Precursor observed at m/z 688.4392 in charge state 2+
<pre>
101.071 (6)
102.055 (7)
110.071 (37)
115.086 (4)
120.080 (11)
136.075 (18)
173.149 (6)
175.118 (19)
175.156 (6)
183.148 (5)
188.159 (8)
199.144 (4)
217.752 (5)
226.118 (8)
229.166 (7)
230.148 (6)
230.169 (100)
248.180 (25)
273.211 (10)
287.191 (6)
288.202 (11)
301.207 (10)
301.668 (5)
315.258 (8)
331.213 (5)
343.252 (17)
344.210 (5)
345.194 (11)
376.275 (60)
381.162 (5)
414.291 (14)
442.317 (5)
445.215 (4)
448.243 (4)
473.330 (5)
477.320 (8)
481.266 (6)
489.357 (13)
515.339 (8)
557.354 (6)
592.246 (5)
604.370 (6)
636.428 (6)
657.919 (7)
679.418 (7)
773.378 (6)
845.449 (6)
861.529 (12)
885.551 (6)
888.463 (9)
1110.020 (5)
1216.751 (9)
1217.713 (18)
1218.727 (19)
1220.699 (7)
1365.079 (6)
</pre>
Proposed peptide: [TMT6plex]-LATPQFLK[TMT6plex] (prob. 0.50); else [TMT6plex]-LATPQFIK[TMT6plex] (prob. 0.50)
Leucine and isoleucine cannot be told apart here.
Precursor neutral mass: 1374.864 Da
Labelled peaks (first sequence):
<pre>
101.071 (6) immonium Q
102.055 (7) none
110.071 (37) none
115.086 (4) none
120.080 (11) immonium F
136.075 (18) none
173.149 (6) none
175.118 (19) none
175.156 (6) none
183.148 (5) none
188.159 (8) none
199.144 (4) none
217.752 (5) none
226.118 (8) none
229.166 (7) none
230.148 (6) none
230.169 (100) intact tag
248.180 (25) none
273.211 (10) none
287.191 (6) none
288.202 (11) none
301.207 (10) none
301.668 (5) none
315.258 (8) a1
331.213 (5) none
343.252 (17) b1
344.210 (5) none
345.194 (11) none
376.275 (60) y1
381.162 (5) none
414.291 (14) b2
442.317 (5) none
445.215 (4) none
448.243 (4) none
473.330 (5) none
477.320 (8) none
481.266 (6) none
489.357 (13) y2
515.339 (8) b3
557.354 (6) none
592.246 (5) none
604.370 (6) none
636.428 (6) y3
657.919 (7) none
679.418 (7) none
773.378 (6) none
845.449 (6) none
861.529 (12) y5
885.551 (6) none
888.463 (9) none
1110.020 (5) none
1216.751 (9) none
1217.713 (18) none
1218.727 (19) none
1220.699 (7) none
1365.079 (6) none
</pre>

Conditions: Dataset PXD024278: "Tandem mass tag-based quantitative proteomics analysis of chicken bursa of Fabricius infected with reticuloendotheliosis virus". This one is from Gallus gallus. The study examines how reticuloendotheliosis virus infection changes the proteome of the chicken bursa of Fabricius over time. Uninfected control chickens were compared with chickens 7, 14, 21 and 28 days after intraperitoneal infection, three chickens per group, using TMT labelling with all groups pooled in each multiplexed set. Sample details: strain: specific-pathogen-free chicken; material: bursa of Fabricius; fraction: 5. The digesting enzyme was trypsin. The spectra come from Q Exactive Plus, and fragmentation was by HCD.